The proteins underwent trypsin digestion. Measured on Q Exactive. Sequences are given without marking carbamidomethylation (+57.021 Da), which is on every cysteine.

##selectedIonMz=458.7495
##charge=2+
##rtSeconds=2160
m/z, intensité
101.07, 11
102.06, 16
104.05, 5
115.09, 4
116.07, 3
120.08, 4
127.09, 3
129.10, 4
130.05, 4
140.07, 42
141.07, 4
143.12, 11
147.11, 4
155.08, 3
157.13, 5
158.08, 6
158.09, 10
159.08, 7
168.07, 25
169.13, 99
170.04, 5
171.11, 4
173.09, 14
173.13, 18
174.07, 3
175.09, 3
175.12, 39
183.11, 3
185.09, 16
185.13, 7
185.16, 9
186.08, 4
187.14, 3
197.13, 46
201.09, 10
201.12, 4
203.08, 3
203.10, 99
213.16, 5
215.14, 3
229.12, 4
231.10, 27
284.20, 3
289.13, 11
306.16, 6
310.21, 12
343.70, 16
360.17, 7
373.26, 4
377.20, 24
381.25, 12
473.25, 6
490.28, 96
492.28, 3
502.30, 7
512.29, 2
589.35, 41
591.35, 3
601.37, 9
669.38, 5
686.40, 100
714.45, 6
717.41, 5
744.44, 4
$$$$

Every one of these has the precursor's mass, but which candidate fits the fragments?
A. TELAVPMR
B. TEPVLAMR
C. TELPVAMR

B
For the b and y ions, the match counts are 5 for A, 8 for B and 6 for C.

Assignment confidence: very strong
Interpreted peaks: y6 = 686.40, int. PV-CO = 169.13, a2 = 203.10, y4 = 490.28, int. PV = 197.13, y5 = 589.35, y1 = 175.12, b2 = 231.10, y3 = 377.20, imm(E) = 102.06, y6^2 = 343.70, int. PVL = 310.21, int. PVLA = 381.25, y2-NH3 = 289.13, y1-NH3 = 158.09, int. VL-CO = 185.16, int. LA = 185.13, y3-NH3 = 360.17, y2 = 306.16, y4-NH3 = 473.25, y6-NH3 = 669.38, imm(M) = 104.05, int. LA-CO = 157.13, int. VL = 213.16, int. VLA = 284.20, int. AM-CO = 175.09, int. AM = 203.08, int. PVLAM = 512.29